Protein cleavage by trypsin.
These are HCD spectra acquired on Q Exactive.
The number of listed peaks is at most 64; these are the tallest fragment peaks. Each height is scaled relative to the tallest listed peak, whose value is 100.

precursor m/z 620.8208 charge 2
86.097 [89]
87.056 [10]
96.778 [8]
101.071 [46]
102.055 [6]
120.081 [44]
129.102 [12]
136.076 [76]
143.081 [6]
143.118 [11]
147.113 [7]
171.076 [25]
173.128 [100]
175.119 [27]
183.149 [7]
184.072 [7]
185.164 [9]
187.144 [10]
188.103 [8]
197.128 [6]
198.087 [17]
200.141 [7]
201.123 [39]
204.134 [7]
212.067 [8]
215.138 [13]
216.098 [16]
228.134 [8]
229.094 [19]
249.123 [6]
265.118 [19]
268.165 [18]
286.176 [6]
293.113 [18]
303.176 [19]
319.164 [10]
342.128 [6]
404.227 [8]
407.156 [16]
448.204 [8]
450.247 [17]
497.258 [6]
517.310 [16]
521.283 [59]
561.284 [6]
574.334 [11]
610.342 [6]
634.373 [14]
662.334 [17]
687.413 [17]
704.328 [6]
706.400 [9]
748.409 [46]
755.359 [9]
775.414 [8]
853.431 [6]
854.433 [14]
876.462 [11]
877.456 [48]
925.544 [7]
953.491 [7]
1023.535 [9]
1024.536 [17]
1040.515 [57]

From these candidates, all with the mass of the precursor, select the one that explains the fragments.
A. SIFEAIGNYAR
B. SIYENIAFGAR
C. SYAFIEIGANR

Candidate B: SIYENIAFGAR. Series b and y, matched ions: 3 for A, 9 for B and 1 for C.

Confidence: 0.99
Peak identities: [(86.097, "L/I immonium"), (87.056, "N immonium"), (102.055, "E immonium"), (120.081, "F immonium"), (136.076, "Y immonium"), (173.128, "a2+"), (175.119, "y1+"), (200.141, "internal NI-CO"), (201.123, "b2+"), (228.134, "internal NI"), (265.118, "internal YE-CO"), (293.113, "internal YE"), (303.176, "y3+"), (407.156, "internal YEN"), (450.247, "y4+"), (521.283, "y5+"), (634.373, "y6+"), (748.409, "y7+"), (877.456, "y8+"), (1040.515, "y9+")]